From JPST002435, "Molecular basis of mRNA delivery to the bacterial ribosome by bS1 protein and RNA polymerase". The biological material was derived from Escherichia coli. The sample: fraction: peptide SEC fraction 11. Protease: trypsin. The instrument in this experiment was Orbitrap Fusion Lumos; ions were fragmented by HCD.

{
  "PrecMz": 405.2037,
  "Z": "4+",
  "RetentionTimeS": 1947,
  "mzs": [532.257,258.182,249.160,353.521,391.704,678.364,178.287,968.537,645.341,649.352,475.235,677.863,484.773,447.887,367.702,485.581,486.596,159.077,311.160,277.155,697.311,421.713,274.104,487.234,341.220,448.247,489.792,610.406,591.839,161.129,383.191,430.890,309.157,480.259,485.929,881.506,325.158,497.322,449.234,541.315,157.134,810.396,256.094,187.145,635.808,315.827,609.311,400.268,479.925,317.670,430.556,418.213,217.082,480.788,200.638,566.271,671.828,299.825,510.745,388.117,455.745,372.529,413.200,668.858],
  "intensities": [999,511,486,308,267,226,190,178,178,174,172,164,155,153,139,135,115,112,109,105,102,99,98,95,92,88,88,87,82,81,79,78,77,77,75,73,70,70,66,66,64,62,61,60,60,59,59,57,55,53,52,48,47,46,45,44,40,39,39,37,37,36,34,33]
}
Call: YIADKHNMLGGC(+71.04)PK - 75%
Precursor neutral mass: 1616.786 Da
What each peak is: 249.16 = a2 | 277.16 = b2 | 325.16 = b8+++ | 413.20 = b7-NH3++ | 418.21 = y3 | 421.71 = b7++ | 447.89 = y12+++ | 475.24 = y4 | 485.58 = y13+++ | 487.23 = b8++ | 532.26 = y5 | 635.81 = y11++ | 645.34 = y6